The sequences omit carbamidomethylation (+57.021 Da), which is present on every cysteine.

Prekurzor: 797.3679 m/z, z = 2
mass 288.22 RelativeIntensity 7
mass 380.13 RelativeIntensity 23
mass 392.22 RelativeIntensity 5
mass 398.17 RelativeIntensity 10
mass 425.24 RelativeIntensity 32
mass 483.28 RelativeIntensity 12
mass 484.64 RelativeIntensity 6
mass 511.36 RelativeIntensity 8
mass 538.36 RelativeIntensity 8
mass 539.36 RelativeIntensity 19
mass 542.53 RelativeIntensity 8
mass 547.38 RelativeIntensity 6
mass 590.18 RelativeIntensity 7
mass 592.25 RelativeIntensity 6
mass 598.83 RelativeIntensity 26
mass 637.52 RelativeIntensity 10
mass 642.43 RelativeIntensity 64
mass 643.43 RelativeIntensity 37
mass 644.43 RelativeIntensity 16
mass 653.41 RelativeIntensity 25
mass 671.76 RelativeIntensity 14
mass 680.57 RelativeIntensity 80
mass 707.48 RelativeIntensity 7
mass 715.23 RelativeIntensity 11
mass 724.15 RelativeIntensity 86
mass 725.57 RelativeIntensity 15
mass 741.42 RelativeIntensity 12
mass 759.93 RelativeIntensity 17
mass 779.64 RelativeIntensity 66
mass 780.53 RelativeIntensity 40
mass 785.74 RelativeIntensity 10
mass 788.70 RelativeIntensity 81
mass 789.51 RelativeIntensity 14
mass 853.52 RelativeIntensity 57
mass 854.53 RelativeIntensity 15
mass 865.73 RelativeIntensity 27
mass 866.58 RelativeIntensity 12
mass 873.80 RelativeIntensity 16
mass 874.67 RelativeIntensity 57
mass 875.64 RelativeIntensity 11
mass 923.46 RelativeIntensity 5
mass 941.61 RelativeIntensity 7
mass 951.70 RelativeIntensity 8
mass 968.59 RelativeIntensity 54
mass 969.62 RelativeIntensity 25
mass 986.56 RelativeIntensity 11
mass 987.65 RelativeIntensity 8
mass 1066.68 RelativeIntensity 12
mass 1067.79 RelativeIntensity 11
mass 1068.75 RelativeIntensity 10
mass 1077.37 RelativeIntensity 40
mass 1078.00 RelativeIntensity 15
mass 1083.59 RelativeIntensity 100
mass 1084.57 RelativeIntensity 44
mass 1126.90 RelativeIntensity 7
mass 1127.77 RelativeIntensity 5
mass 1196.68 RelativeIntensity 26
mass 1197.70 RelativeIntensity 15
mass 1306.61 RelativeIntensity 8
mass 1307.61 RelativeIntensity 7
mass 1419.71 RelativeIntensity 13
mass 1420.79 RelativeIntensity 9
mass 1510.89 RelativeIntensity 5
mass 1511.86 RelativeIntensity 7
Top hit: FSYIDDEANNHLR
Confidence: 0.99
Modified residues: none
Mass error: -0.4 ppm
Backbone bonds with an ion: 11 of 12
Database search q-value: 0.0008
Taxon: Staphylococcus aureus
Residues whose order the peaks leave open: E7-A8
Labelled peaks:
y2	288.22
y3	425.24
y4	539.36
y5	653.41
y7	853.52
y8	968.59
y9	1083.59
y9^2	542.53
y10	1196.68
y10^2	598.83
y11^2	680.57
y12^2	724.15
b3	398.17
b4	511.36
b6	741.42
b8	941.61
b11	1306.61
b12	1419.71
y6-NH3	707.48
b3-H2O	380.13
b8-H2O	923.46
a4	483.28
precursor-H2O^2	788.70
y7 M+1	854.53
y8 M+1	969.62
y9 M+1	1084.57
y10 M+1	1197.70
b11 M+1	1307.61
b12 M+1	1420.79

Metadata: This sample is of Staphylococcus aureus subsp. aureus str. Newman origin. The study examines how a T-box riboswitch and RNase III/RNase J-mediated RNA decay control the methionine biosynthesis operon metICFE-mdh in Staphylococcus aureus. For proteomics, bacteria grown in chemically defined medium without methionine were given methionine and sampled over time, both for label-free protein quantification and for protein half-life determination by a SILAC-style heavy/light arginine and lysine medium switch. Experimental condition: strain: Newman; material: cells; medium: chemically defined medium without methionine; treatment: methionine addition after methionine deprivation; dose: 10 mM methionine. Digest: trypsin. MS2 resolution: low (0.5 m/z tolerance).